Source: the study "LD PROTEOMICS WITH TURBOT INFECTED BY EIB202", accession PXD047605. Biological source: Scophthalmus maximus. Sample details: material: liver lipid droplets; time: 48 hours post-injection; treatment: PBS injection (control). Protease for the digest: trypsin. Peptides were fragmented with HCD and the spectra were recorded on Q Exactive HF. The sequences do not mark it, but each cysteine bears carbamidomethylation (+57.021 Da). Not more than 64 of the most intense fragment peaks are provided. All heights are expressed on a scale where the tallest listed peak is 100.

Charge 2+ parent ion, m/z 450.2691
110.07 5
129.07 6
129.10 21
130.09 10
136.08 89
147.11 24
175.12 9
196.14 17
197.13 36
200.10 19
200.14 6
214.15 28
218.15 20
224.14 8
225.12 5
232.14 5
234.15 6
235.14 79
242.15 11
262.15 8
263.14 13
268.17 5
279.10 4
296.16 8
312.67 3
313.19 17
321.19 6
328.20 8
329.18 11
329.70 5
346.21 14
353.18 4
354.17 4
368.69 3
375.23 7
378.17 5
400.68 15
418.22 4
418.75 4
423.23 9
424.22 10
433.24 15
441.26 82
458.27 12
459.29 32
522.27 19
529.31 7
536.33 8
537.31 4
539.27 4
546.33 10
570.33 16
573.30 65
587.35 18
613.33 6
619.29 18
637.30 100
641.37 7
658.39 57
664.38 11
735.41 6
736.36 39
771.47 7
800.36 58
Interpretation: QLAQIQAK
Posterior probability: 0.99
Other possibilities: n/a
Precursor mass error: +0.0 ppm; Backbone bonds with an ion: 7 of 7; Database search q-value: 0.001; Observed mass: 898.524 Da; Order taken from the database: none
Peaks accounted for: y1-H2O (129.10), y1-NH3 (130.09), y1 (147.11), y2-H2O (200.14), a2 (214.15), y2 (218.15), b2-H2O (224.14), b2-NH3 (225.12), b2 (242.15), b3-NH3 (296.16), b3 (313.19), y6-NH3++ (321.19), y3-H2O (328.20), y3-NH3 (329.18), y6++ (329.70), y3 (346.21), b4-H2O (423.23), b4-NH3 (424.22), p-H2O++ (441.26), y4 (459.29), y5-NH3 (570.33), y5 (587.35), y6-NH3 (641.37), y6 (658.39), b6-H2O (664.38), b7-H2O (735.41), y7 (771.47)
Another precursor seems to contribute: VYDM[+15.9949]LSR (2+, m/z 450.22): y1 (175.12), y2 (262.15), b2 (263.14), y3 (375.23), b3 (378.17), y4 (522.27), y5 (637.30), y6 (800.36)